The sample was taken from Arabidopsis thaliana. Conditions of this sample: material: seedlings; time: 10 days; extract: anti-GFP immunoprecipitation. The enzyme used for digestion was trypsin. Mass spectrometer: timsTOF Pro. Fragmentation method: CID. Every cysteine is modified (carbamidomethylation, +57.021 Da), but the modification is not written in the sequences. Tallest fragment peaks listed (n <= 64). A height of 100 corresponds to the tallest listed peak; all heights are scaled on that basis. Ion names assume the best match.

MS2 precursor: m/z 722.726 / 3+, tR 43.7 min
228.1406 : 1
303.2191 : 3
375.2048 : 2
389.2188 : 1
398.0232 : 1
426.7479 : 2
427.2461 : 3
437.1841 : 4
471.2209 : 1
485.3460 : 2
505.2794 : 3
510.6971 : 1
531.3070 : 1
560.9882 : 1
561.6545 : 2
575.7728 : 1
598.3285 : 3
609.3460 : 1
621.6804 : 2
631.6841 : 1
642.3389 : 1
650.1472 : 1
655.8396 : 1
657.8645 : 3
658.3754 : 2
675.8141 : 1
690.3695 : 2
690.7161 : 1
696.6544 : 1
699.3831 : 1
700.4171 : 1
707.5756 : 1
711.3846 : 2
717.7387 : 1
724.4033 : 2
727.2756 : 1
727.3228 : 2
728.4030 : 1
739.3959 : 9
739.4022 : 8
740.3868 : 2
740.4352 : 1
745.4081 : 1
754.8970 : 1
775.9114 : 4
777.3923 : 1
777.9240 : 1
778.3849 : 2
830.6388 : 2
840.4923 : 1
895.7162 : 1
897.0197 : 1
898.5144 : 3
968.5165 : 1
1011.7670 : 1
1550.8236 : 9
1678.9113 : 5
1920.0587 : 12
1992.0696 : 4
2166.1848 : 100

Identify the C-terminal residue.
Arginine, written R.

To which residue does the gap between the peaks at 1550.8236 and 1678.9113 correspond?
The peaks are 128.0877 apart, matching lysine (K) with residue mass 128.0950.

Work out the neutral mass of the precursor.
Evaluating 3 × (m/z − 1.00728) gives 2165.156 Da.

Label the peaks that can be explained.
y2 +KR 303.2191
y4 +SD 505.2794
y5 +H 642.3389
y6 +P 739.3959
y7^2 +I 426.7479
y15 1550.8236
y15^2 775.9114
y16 +K 1678.9113
y18^3 +AL 621.6804
y19 +G 1920.0587
b4 375.2048
b14^2 657.8645
b20 1992.0696
p 2166.1848
PHSD internal 437.1841

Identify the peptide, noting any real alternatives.
VFGALKGALDGGLDIPHSDKR
Confidence: firm
Competing matches: n/a